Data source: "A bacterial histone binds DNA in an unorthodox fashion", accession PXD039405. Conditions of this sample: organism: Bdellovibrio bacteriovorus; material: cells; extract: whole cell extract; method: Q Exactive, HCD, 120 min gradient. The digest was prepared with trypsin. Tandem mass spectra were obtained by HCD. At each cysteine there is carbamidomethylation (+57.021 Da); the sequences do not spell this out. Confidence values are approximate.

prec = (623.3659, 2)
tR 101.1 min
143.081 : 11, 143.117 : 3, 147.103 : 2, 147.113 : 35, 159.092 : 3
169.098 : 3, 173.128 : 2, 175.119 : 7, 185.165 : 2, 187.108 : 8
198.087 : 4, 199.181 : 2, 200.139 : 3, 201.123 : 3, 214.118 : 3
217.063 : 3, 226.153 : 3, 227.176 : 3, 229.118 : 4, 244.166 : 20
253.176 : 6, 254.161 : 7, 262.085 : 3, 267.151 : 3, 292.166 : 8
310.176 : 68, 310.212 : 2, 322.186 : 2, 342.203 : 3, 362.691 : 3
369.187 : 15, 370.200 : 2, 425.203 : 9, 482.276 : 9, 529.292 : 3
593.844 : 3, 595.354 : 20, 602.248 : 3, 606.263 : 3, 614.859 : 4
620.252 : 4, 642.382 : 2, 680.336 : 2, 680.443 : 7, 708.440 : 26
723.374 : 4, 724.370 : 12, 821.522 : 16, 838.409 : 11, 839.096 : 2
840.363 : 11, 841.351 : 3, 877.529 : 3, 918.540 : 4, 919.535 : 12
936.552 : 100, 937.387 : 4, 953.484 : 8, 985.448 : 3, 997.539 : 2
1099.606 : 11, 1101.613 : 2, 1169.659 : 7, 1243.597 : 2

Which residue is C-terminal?
K (lysine).

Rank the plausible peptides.
RPDLILLDYK
Confidence in the match: secure

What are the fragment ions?
147.113 is y1 | 199.181 is internal-LI-CO | 201.123 is internal-DL-CO | 227.176 is internal-LI | 229.118 is internal-DL | 254.161 is b2 | 292.166 is y2-H2O | 310.176 is y2 | 342.203 is internal-DLI | 369.187 is b3 | 425.203 is y3 | 482.276 is b4 | 595.354 is b5 | 680.443 is a6 | 708.440 is b6 | 821.522 is b7 | 877.529 is y7 | 918.540 is b8-H2O | 919.535 is b8-NH3 | 936.552 is b8 | 1099.606 is b9

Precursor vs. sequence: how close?
The m/z calculates to 623.3637, so the error is +3.5 ppm.

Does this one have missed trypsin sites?
Zero missed sites.

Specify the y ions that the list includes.
y1, y2, y3 and y7.

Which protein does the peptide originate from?
DNA-binding response regulator (B9G79_17160, A0A1Z3NCG6, Bdellovibrio bacteriovorus), residues 64 to 73 (shared; other genes: 3).